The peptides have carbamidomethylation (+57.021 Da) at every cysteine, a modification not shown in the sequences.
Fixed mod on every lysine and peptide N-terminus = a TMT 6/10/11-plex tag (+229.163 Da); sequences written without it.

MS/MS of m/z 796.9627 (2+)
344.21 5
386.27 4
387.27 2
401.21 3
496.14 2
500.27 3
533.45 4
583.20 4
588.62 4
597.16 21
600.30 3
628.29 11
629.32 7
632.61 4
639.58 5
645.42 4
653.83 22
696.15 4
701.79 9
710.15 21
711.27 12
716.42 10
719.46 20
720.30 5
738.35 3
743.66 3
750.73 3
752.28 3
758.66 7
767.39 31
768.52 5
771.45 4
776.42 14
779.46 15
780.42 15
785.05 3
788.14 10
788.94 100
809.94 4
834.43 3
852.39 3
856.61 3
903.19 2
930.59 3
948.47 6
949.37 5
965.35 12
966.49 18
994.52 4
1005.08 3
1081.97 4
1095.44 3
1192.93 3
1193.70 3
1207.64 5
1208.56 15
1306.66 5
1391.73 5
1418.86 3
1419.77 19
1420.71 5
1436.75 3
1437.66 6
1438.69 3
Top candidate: RLENNHAQLLR - very high, 99%
Calculated monoisotopic mass: 1591.9110 Da; Explained intensity: 46%; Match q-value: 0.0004; Source protein: Caveolae-associated protein 2 (CAVIN2, O95810); Residues whose order the peaks leave open: L2-E3, H6-Q8
Peaks accounted for:
788.94  p-NH3^2
653.83  b9^2
597.16  b8^2
710.15  b10^2
719.46  y6-H2O
965.35  y8
628.29  b3
788.14  p-H2O^2
948.47  y8-NH3
1207.64  y10
720.30  y6-H2O M+1
949.37  y8-NH3 M+1
386.27  b1
856.61  b5
834.43  y7-NH3
1418.86  b10
401.21  y3

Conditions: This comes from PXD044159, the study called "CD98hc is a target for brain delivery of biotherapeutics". Species of origin: Homo sapiens. The study engineers an Fc-based transport vehicle binding CD98hc (SLC3A2) to carry antibodies across the blood-brain barrier, and characterises its kinetics and biodistribution in knock-in mice and cynomolgus monkeys. These runs are TMT-multiplexed proteomics of isolated brain vessels (capillaries), likely used to profile membrane transporter targets such as CD98hc at the blood-brain barrier. The runs are two TMT sets, each split into 8 high-pH fractions. Cleavage enzyme: trypsin. Note that the data were acquired on Orbitrap Fusion with CID fragmentation. MS2 resolution: low (0.5 m/z tolerance).